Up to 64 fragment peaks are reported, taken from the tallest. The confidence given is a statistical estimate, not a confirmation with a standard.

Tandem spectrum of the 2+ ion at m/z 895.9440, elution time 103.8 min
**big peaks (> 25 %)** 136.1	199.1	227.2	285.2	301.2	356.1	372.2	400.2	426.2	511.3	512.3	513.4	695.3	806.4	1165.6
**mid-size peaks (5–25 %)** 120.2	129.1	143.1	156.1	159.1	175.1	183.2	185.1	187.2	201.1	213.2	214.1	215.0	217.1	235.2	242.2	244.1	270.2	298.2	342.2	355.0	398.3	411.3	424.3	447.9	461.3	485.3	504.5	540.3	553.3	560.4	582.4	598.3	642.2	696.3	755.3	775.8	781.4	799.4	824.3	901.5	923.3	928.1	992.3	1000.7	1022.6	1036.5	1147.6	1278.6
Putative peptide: DAGGVLIELVEPSPEEH
ID confidence: secure
Theoretical neutral mass: 1789.8734 Da | Error: +0.0 ppm | Matched intensity: 50% | Backbone bonds with an ion: 14 of 16 | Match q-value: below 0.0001 | Taxon: Mycolicibacterium smegmatis | Stretches of unproven order: D1-A2, P14-E15
Peak annotations: 156.1 (y1); 159.1 (a2); 187.2 (b2); 244.1 (b3); 285.2 (y2); 301.2 (b4); 372.2 (a5); 400.2 (b5); 485.3 (a6); 511.3 (y4); 512.3 (y4 13C); 513.4 (b6); 598.3 (y5); 695.3 (y6); 696.3 (y6 13C); 806.4 (y7-H2O); 824.3 (y7); 923.3 (y8); 1036.5 (y9); 1147.6 (y10-H2O); 1165.6 (y10); 1278.6 (y11)

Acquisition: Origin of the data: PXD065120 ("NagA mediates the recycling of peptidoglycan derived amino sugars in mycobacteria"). The sample was obtained from Mycolicibacterium smegmatis. The sample: material: whole cells; medium: Middlebrook 7H9; time: mid-exponential phase (OD600 0.8); genotype: nagA deletion mutant. Proteolysis was carried out with trypsin. Tandem mass spectra were obtained on Orbitrap Fusion. Fragment masses are of low resolution, good to about 0.5 m/z.